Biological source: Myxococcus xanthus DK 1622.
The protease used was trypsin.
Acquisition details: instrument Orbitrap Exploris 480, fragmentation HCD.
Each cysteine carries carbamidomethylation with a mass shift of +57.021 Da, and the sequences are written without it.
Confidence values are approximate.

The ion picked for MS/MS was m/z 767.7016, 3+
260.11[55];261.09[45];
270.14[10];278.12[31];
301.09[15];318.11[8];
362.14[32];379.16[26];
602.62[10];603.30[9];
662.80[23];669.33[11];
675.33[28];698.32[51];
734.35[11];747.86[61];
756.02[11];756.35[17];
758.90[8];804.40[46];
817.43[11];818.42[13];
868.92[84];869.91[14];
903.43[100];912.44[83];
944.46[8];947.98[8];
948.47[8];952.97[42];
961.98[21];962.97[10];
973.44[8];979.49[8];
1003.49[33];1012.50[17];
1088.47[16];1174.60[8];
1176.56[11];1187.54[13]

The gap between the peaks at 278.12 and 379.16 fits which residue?
The distance between the peaks is 101.04, which fits the residue mass of threonine (T), 101.05.

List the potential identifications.
VEDGKEESVDVHAVLESVTQM
Reliability: 99%

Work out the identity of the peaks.
y2-H2O	260.11
y2-NH3	261.09
y2	278.12
y3-NH3	362.14
y3	379.16
b12²⁺	662.80
b13²⁺	698.32
b14²⁺	747.86
b15²⁺	804.40
b16²⁺	868.92
b17-H2O²⁺	903.43
b17²⁺	912.44
b18-H2O²⁺	952.97
b18²⁺	961.98
b9	973.44
y18²⁺	979.49
b19-H2O²⁺	1003.49
b19²⁺	1012.50
b10	1088.47
b11	1187.54

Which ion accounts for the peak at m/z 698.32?
The ion observed at m/z 698.32 is b13²⁺. It represents the first 13 residues (VEDGKEESVDVHA), charge 2+.

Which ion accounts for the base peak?
Ion b17-H2O²⁺ is the peak at m/z 903.43: the first 17 residues (VEDGKEESVDVHAVLES), charge 2+ after loss of water.

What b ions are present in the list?
b9, b10, b11, b12, b13, b14, b15, b16, b17, b18 and b19.